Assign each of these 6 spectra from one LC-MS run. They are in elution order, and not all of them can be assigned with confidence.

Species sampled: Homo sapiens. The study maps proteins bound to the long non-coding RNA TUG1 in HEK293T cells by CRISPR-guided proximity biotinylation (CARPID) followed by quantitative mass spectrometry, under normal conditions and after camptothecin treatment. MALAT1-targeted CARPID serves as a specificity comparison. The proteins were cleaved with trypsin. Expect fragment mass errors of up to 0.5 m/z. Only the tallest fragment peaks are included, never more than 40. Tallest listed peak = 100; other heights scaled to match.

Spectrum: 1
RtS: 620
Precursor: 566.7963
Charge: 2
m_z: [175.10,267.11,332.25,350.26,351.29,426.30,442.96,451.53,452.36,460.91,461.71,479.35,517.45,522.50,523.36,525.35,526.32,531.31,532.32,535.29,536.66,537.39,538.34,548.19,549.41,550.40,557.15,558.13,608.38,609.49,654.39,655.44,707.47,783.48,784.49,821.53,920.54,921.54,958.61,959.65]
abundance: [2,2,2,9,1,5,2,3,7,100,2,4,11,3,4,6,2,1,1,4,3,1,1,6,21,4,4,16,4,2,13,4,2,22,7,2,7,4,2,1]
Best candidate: VIHEQ(deam)VNHR
Certainty: 99%
Formula: C48H77N17O15; Precursor error: -0.4 ppm; Intensity explained: 76%; Cleavages seen: 8 of 8; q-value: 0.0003; Stretches of unproven order: none
Ions assigned: y7^2+ at 460.91, y6 at 783.48, p-H2O^2+ at 558.13, y5 at 654.39, y8^2+ at 517.45, b3 at 350.26, y6 iso1 at 784.49, y7 at 920.54, y4 at 525.35, y3 at 426.30, b4 at 479.35, b5 at 608.38, y7 iso1 at 921.54, y5 iso1 at 655.44, b6 at 707.47, y1 at 175.10, b8 at 958.61, b7 at 821.53, y4 iso1 at 526.32, b3-H2O at 332.25, b5 iso1 at 609.49, b3 iso1 at 351.29, b8 iso1 at 959.65

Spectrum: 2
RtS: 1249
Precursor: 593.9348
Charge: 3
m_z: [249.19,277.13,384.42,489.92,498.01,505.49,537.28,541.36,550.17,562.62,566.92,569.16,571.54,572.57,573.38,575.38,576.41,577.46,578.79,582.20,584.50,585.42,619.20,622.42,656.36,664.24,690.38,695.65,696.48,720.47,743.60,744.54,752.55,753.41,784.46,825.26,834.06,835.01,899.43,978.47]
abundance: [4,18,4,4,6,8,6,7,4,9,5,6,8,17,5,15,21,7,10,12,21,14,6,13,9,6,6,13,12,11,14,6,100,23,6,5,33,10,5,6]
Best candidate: IM(diox)IM(ox)TDQDQDGSHIK
Certainty: 90%
Formula: C71H118N20O29S2; Precursor error: +0.6 ppm; Intensity explained: 48%; Cleavages seen: 8 of 14; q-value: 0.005; Stretches of unproven order: T5-Q7, G11-K15
Ions assigned: y13^2+ at 752.55, y14^2+ at 834.06, b2 at 277.13, y13-H2O^2+ at 743.60, y12^2+ at 695.65, y11^2+ at 622.42, y6 at 656.36, y5 at 541.36, b8-H2O at 978.47, b4 at 537.28, y7 at 784.46, y8 at 899.43, a2 at 249.19, b8-H2O^2+ at 489.92

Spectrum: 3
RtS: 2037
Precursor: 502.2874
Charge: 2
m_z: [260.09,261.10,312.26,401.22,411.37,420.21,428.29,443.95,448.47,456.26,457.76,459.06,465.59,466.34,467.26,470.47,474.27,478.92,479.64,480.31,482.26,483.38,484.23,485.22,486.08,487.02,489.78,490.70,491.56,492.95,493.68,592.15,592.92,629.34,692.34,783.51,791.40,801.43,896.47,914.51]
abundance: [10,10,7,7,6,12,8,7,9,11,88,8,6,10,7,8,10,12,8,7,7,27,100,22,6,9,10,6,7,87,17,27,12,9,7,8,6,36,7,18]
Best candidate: LVVSTQ(deam)TALA
Certainty: 90%
Formula: C44H78N10O16; Precursor error: +0.5 ppm; Intensity explained: 28%; Cleavages seen: 5 of 9; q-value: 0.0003; Stretches of unproven order: L1-V2, S4-Q6, T7-A8
Ions assigned: p-H2O^2+ at 492.95, b8 at 801.43, b9 at 914.51, b6 at 629.34, b8-H2O at 783.51, y7 at 692.34, b9-H2O at 896.47, b5-H2O at 482.26, b3 at 312.26, y8 at 791.40

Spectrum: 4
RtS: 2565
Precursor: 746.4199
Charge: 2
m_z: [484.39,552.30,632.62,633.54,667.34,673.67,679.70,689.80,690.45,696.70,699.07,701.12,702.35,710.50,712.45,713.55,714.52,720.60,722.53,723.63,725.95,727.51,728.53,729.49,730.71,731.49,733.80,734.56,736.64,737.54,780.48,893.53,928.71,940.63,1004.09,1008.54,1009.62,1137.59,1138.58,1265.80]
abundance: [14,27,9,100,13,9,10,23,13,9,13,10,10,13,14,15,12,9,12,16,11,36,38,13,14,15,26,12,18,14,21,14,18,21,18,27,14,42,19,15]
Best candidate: ILKEDILN(deam)YLEK
Certainty: 99%
Formula: C69H114N14O22; Precursor error: +1.4 ppm; Intensity explained: 45%; Cleavages seen: 7 of 11; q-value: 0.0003; Stretches of unproven order: Y9-K12
Ions assigned: y10^2+ at 633.54, y9 at 1137.59, y8 at 1008.54, y4 at 552.30, b8 at 940.63, y6 at 780.48, y9 iso1 at 1138.58, y10 at 1265.80, b6 at 712.45, y7 at 893.53, y8 iso1 at 1009.62, b4 at 484.39, y5 at 667.34

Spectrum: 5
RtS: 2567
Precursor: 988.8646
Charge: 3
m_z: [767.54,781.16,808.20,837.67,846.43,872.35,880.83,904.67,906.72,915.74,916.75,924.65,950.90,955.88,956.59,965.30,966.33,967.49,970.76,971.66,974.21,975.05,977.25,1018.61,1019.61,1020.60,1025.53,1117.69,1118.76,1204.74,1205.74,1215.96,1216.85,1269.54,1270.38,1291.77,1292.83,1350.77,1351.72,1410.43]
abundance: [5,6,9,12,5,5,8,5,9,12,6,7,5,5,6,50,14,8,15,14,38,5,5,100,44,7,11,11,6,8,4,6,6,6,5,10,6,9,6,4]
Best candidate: EEPVLKEEAPVQ(deam)PILSSVPTTEVSTGVK
Certainty: 80%
Alternatives: EEPVLKEEAPVQPILSSVPTTEVSTGVK isolated at M+1, probability 5%; anything else, probability 15%
Either deamidation, or the instrument picked a heavier isotope.
Ions assigned, taking the likeliest candidate: y10 at 1018.61, b18-H2O^2+ at 965.30, y10 iso1 at 1019.61, b18^2+ at 974.21, y19^2+ at 970.76, b17-H2O^2+ at 915.74, b15^2+ at 837.67, b9 at 1025.53, y11 at 1117.69, y13 at 1291.77, y16^2+ at 808.20, b12 at 1350.77, b16^2+ at 880.83, y12 at 1204.74, b17^2+ at 924.65, b14^2+ at 781.16, y13 iso1 at 1292.83, b12 iso1 at 1351.72, y11 iso1 at 1118.76, y12 iso1 at 1205.74

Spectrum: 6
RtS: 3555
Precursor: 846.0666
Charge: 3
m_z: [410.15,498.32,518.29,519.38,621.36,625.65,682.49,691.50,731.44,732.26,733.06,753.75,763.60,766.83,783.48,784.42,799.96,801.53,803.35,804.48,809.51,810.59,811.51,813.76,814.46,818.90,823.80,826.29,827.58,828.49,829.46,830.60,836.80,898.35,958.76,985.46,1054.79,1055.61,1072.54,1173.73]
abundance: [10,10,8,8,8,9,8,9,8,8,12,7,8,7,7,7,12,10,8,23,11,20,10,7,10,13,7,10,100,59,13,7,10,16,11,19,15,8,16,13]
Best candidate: M(ox)YVPALIFGQ(deam)LLTSSNYDDDEK
Certainty: 80%
Alternatives: anything else, probability 20%
Ions assigned: b7 at 804.48, y8 at 985.46, y7 at 898.35, y9 at 1072.54, y10 at 1173.73, b13^2+ at 733.06, b17^2+ at 958.76, b3 at 410.15, b6 at 691.50, b12^2+ at 682.49, y5 at 621.36, y6 at 784.42